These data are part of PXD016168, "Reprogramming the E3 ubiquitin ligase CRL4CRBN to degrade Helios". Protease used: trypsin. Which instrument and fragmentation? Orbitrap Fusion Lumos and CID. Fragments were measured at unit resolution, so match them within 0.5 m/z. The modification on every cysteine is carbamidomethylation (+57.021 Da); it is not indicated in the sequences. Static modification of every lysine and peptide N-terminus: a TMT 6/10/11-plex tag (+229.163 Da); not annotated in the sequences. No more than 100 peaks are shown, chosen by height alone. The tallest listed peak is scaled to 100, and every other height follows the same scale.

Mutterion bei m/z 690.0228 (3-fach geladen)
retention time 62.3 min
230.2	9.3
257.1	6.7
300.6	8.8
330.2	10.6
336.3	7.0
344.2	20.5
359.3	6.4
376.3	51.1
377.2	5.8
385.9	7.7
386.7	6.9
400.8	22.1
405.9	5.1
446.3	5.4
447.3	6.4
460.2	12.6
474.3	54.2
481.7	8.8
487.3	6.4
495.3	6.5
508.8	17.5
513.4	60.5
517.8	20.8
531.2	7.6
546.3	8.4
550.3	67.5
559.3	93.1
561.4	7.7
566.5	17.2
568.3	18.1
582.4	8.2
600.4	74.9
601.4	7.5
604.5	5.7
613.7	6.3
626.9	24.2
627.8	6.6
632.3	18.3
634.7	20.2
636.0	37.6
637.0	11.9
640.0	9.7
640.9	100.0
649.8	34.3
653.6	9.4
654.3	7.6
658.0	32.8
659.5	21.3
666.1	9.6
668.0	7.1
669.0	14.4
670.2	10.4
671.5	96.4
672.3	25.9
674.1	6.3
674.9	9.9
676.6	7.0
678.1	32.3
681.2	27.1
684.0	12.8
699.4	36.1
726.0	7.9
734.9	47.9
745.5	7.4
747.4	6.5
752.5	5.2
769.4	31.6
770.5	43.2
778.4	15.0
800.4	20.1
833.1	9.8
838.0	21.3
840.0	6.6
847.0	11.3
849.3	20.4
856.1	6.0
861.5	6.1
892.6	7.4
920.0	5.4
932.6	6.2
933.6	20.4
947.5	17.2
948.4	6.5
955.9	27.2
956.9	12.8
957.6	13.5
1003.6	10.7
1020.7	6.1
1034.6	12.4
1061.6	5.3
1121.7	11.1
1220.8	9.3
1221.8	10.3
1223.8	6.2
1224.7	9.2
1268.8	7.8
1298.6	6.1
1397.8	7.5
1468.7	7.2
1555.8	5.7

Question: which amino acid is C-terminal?
Lysine, written K.

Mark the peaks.
376.3 y1; 513.4 y2; 257.1 y2^2+; 600.4 y3; 671.5 y4; 336.3 y4^2+; 770.5 y5; 385.9 y5^2+; 933.6 y6; 1121.7 y8; 561.4 y8^2+; 1268.8 y9; 634.7 y9^2+; 840.0 y12^2+; 550.3 b2; 344.2 b3^2+; 800.4 b4; 400.8 b4^2+; 947.5 b5; 474.3 b5^2+; 568.3 b7^2+; 1298.6 b8; 649.8 b8^2+; 1397.8 b9; 699.4 b9^2+; 1468.7 b10; 734.9 b10^2+; 1555.8 b11; 778.4 b11^2+; 847.0 b12^2+; 359.3 y1-17; 495.3 y2-18; 582.4 y3-18; 654.3 y4-17; 752.5 y5-18; 640.9 b8-18^2+; 726.0 b10-18^2+; 769.4 b11-18^2+; 838.0 b12-18^2+; 508.8 b6-18^2+ or y7-18^2+; 517.8 b6^2+ or y7^2+; 1034.6 y7 or b6; 377.2 y1 iso1; 601.4 y3 iso1; 672.3 y4 iso1; 948.4 b5 iso1

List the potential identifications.
CCHLFSTYVASHK - 99%

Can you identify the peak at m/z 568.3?
The ion b7^2+ accounts for m/z 568.3: the first 7 residues (CCHLFST), charge 2+.